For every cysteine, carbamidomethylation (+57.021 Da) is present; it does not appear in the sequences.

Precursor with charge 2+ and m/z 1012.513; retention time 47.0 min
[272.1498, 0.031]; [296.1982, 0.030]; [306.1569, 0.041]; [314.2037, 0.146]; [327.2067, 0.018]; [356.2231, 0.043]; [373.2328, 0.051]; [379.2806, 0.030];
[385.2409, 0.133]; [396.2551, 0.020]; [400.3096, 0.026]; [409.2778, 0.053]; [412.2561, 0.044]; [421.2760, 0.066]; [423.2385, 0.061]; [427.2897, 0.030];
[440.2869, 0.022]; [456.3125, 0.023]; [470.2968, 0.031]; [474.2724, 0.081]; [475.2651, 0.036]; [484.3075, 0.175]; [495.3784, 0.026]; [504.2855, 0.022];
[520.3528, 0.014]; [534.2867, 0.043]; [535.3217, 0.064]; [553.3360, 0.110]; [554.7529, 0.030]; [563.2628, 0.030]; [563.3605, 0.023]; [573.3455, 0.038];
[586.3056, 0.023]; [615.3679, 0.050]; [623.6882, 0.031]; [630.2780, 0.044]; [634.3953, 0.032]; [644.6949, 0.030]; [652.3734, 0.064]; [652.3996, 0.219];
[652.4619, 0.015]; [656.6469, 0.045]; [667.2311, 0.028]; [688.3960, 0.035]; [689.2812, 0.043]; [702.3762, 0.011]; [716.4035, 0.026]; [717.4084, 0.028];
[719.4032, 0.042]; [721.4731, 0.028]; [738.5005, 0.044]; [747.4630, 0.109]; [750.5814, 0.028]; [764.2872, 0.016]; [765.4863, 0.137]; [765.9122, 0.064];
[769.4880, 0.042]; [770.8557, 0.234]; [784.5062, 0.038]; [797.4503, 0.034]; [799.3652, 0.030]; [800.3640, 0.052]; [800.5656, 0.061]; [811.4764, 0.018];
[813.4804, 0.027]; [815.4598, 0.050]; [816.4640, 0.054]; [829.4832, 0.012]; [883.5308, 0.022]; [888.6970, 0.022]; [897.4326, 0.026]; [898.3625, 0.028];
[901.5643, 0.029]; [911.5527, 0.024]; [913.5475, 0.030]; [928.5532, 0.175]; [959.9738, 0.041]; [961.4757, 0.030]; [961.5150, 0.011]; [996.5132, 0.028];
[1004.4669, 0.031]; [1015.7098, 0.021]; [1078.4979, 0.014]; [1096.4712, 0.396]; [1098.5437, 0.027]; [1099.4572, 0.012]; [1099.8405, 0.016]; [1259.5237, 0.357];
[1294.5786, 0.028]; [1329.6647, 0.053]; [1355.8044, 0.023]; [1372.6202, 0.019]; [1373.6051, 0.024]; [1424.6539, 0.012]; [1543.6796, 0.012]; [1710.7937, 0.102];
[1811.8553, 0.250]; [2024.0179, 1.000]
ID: LVTLGPAIYPTGDYAADMR, almost certain
Mods: none
From protein: 1-acyl-sn-glycerol-3-phosphate acyltransferase (CCNA_01977, A0A0H3C8N9)
Position in protein: 149-167
Order taken from the database: L1-V2, P6-A7, P10-T11, G12-Y14, A15-D17, M18-R19
Ion assignments:
| m/z | ion |
|---|---|
| 296.1982 | b3-H2O |
| 306.1569 | y2 |
| 314.2037 | b3 |
| 409.2778 | b4-H2O |
| 427.2897 | b4 |
| 456.3125 | a5 |
| 484.3075 | b5 |
| 563.2628 | y5 |
| 563.3605 | b6-H2O |
| 630.2780 | y11++ |
| 634.3953 | b7-H2O |
| 652.3996 | b7 |
| 747.4630 | b8-H2O |
| 765.4863 | b8 |
| 770.8557 | y14++ |
| 799.3652 | y15++ |
| 897.4326 | y17-H2O++ |
| 898.3625 | y8 |
| 928.5532 | b9 |
| 1096.4712 | y10 |
| 1259.5237 | y11 |
| 1372.6202 | y12 |
| 1710.7937 | y16 |
| 1811.8553 | y17 |
| 2024.0179 | precursor |

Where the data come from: Derived from Caulobacter vibrioides NA1000. The sample: strain: NA1000; medium: PYE. Proteins were subjected to digestion with trypsin. The data come from timsTOF Pro.